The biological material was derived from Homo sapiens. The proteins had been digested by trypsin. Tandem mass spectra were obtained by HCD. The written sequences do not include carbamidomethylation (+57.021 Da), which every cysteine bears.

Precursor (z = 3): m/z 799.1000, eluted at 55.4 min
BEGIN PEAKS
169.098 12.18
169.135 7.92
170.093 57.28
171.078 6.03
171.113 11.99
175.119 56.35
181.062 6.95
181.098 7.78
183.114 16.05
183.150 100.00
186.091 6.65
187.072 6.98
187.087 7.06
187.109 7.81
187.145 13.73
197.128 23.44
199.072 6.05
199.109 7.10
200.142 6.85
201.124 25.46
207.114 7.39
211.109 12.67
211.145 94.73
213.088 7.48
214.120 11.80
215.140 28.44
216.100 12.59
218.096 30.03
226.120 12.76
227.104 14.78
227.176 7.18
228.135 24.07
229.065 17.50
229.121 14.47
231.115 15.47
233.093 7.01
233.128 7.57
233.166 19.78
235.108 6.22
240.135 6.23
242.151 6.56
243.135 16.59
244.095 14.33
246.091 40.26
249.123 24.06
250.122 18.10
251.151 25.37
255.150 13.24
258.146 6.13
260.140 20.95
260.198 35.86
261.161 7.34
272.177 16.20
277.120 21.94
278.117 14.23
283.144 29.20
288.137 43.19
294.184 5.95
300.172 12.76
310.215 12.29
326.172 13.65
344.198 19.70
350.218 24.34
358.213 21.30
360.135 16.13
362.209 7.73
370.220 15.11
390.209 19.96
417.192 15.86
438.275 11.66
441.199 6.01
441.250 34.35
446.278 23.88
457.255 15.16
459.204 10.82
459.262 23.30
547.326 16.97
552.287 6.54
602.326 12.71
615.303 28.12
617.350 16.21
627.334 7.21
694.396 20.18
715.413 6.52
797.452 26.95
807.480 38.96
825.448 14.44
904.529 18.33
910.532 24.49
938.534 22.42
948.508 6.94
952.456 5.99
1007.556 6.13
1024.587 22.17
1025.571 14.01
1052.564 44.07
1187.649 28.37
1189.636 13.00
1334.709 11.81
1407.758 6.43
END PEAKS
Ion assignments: 218.10 [a2], 229.07 [b2-NH3], 246.09 [b2], 260.20 [y2], 344.20 [internal LFT-H2O], 358.21 [internal PLF], 360.14 [b3], 362.21 [internal LFT], 370.22 [internal NVR], 438.28 [internal PLLN], 441.20 [b4-H2O], 446.28 [y3], 459.20 [b4], 459.26 [internal PLFT], 547.33 [y4], 615.30 [b5], 694.40 [y5], 797.45 [a7], 807.48 [y6], 825.45 [b7], 904.53 [y7], 910.53 [a8], 938.53 [b8], 1052.56 [b9]
Ranked matches: {"NMNVRPLLNYFEPLFTWLK": "90%"}
Modifications: none | Mass error: +9.3 ppm | Share of listed intensity explained: 29% | Measured neutral mass: 2394.278 Da | Order not fixed by the main ion series: N1-M2, P6-L7, Y10-E12, L18-K19